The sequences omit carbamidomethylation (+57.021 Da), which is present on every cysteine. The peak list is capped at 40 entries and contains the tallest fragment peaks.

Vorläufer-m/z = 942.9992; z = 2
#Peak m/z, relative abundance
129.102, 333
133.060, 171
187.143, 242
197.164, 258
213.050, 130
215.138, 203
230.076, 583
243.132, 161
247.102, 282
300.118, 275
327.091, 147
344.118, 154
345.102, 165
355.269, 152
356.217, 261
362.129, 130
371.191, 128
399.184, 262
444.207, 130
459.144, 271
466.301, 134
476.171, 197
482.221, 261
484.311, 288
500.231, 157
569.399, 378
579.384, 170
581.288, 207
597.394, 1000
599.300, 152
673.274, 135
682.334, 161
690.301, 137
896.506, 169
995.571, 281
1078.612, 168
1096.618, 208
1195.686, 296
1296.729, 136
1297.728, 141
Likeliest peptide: KLLEIPSDVTVTLNDNN
Confidence: very strong, 99%
Modified residues: none | Formula: C81H137N21O30 | Theoretical neutral mass: 1883.9840 Da | Precursor error: -0.1 ppm | Protein match: Large ribosomal subunit protein uL6 (rplF, P46898) | Specificity: one end was not made by the enzyme
Explained peaks: 597.394 is b5 | 230.076 is y2-NH3 | 569.399 is a5 | 1195.686 is b11 | 484.311 is b4 | 247.102 is y2 | 995.571 is b9 | 300.118 is int(PSD) | 459.144 is y4-NH3 | 399.184 is int(PSDV) | 356.217 is int(LLE) | 187.143 is int(TL-CO) | 1096.618 is b10 | 215.138 is int(TL) | 476.171 is y4 | 133.060 is y1 | 579.384 is b5-H2O | 896.506 is b8 | 1078.612 is b10-H2O | 345.102 is y3-NH3 | 243.132 is int(LE) | 500.231 is int(PSDVT) | 344.118 is y3-H2O | 355.269 is b3 | 599.300 is int(PSDVTV) | 1297.728 is b12 M+1 | 690.301 is y6 | 1296.729 is b12 | 673.274 is y6-NH3 | 466.301 is b4-H2O | 444.207 is int(TLND) | 362.129 is y3

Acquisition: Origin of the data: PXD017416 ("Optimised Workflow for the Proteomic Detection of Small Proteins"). The specimen is from Bacillus subtilis subsp. subtilis str. 168. Conditions of this sample: strain: 168 trp+; material: cells (intracellular proteins); extract: Lys-C digest; method: Q Exactive, HCD. Fragmentation: HCD.